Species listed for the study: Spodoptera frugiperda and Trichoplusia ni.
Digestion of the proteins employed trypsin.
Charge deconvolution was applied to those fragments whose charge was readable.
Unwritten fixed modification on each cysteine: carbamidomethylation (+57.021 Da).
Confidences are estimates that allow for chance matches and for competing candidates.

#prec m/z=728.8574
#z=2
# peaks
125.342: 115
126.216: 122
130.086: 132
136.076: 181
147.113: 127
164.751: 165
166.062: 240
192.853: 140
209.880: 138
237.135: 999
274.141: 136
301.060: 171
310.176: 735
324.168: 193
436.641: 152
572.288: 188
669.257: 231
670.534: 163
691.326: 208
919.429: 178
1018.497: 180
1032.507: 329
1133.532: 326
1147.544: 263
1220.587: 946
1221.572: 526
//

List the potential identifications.
VHSTHEVEVEYK
Assignment confidence: firm, 99%
Alternative assignments: none

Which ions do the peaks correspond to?
147.113 → y_1
310.176 → y_2
1032.507 → y_8
1220.587 → y_10
237.135 → b_2
324.168 → b_3
691.326 → b_6
919.429 → b_8
1018.497 → b_9
1147.544 → b_10
130.086 → y_1-NH3
136.076 → Imm-Y

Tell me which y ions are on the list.
y1, y2, y8 and y10.

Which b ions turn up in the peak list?
b2, b3, b6, b8, b9 and b10.

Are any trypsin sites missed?
No, none.